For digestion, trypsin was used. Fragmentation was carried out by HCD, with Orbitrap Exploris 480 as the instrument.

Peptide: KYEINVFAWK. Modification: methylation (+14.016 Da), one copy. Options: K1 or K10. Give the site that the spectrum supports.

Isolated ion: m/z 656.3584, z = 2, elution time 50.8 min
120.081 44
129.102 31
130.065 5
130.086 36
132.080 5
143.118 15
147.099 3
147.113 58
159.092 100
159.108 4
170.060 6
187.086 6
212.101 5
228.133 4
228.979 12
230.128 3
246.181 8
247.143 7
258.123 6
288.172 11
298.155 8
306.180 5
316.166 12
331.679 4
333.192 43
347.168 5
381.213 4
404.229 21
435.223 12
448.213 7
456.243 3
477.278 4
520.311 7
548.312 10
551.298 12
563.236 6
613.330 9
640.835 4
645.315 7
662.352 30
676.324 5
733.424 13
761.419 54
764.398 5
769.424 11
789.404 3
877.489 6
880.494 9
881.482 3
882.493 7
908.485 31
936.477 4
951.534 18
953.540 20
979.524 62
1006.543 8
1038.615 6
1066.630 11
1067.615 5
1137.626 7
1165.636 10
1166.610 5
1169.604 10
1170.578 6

Checked against y1 at 147.113, b6 at 761.419 and b8 at 979.524: K1 fits, no fit for K10. With the modification at K1, the peptide reads K[+14.0157]YEINVFAWK.

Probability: 90%
Peak annotations:
147.113 y1 +K
333.192 y2 +W
404.229 y3 +A
551.298 y4 +F
877.489 y7 +INV
1006.543 y8 +E
1169.604 y9 +Y
306.180 b2 +K[+14.0157]Y
435.223 b3 +E
548.312 b4 +I
662.352 b5 +N
331.679 b5++
761.419 b6 +V
381.213 b6++
908.485 b7 +F
979.524 b8 +A
129.102 y1-H2O
130.086 y1-NH3
316.166 y2-NH3
288.172 b2-H2O
520.311 a4
733.424 a6
880.494 a7
951.534 a8
228.133 internal-IN
230.128 internal-AW-CO
247.143 internal-VF
258.123 internal-AW
456.243 internal-EINV
120.081 imm. F
159.092 imm. W